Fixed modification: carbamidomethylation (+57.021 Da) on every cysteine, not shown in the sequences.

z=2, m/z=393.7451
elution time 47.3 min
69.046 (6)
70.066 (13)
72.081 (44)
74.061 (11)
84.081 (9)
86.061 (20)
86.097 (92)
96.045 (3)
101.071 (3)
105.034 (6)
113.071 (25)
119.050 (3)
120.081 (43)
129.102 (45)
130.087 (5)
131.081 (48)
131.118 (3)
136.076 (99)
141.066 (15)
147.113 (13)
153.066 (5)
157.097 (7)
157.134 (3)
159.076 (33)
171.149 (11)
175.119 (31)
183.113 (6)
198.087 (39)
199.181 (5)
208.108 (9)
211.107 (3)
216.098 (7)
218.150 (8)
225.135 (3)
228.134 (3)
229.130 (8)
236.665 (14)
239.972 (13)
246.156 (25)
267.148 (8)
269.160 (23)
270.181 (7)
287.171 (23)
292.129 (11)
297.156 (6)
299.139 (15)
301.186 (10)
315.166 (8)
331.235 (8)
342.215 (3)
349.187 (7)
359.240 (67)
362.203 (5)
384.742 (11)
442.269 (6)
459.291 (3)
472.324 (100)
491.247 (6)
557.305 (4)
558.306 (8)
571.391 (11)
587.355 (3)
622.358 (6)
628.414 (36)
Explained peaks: immonium V 72.081; immonium T 74.061; immonium L/I 86.097; int. GV-CO 129.102; a2 131.081; b2-H2O 141.066; int. GV 157.097; b2 159.076; y1 175.119; b3-H2O 198.087; b3 216.098; y2-NH3 229.130; y4++ 236.665; y2 246.156; int. GVI 270.181; a4 287.171; b4-H2O 297.156; b4 315.166; y3-NH3 342.215; y3 359.240; precursor-H2O++ 384.742; y4 472.324; y5 571.391; y6 628.414
Peptide call: GTGVIIAR - high
Modifications: none | Molecular formula: C34H63N11O10 | Monoisotopic mass: 785.4759 Da | Matched intensity: 61% | Cleavages seen: 6 of 7 | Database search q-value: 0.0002 | From protein: PvdN (pvdN, G3XCY5) | Residues: 271-278 | Taxon: Pseudomonas aeruginosa | Measured neutral mass: 785.476 Da | Residues whose order the peaks leave open: G1-T2

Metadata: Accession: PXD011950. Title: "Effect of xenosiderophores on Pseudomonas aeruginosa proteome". The material is from Pseudomonas aeruginosa PAO1. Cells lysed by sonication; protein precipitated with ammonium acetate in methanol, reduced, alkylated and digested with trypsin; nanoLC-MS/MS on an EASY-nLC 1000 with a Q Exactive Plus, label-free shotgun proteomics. Experimental condition: strain: PAO1; material: cell lysate; medium: iron-starvation medium. enzyme=trypsin.